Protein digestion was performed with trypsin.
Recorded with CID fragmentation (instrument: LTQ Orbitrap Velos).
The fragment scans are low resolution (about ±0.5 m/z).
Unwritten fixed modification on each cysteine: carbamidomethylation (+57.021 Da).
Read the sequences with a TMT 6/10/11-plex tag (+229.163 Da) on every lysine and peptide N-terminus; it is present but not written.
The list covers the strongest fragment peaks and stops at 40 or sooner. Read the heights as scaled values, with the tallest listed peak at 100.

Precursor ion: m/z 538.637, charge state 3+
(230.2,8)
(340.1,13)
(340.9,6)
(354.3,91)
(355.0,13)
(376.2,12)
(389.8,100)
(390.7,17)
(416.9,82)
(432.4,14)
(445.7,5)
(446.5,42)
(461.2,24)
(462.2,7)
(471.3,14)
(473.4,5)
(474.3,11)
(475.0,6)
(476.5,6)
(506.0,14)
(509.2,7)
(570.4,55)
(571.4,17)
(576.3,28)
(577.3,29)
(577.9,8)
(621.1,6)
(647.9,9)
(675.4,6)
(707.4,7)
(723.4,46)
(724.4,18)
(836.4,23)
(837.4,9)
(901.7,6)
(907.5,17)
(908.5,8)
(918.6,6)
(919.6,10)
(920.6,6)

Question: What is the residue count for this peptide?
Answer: 13 residues long.

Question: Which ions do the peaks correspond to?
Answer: 461.2: y5+, 576.3: y6+ +D, 723.4: y7+ +F, 836.4: y8+ +L, 907.5: y9+ +A, 471.3: b2+ +QL, 570.4: b3+ +V, 707.4: b4+ +H, 354.3: b4++, 389.8: b5++ +A, 446.5: b6++ +L, 577.3: b8++ +FD, 621.1: b9++ +S, 462.2: y5+ 13C, 571.4: b3+ 13C, 724.4: y7+ 13C, 837.4: y8+ 13C, 908.5: y9+ 13C

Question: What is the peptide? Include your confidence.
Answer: {"QLVHALFDSAAGR": "99%"}

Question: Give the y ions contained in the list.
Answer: y5, y6, y7, y8 and y9.

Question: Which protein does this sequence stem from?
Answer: 50S ribosomal protein L17 (PCAL00307_LOCUS22425, A0A7S4A8H1), residues 106 to 118.

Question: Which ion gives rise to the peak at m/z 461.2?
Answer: At m/z 461.2: y5+, corresponding to the last 5 residues (SAAGR), charge 1+.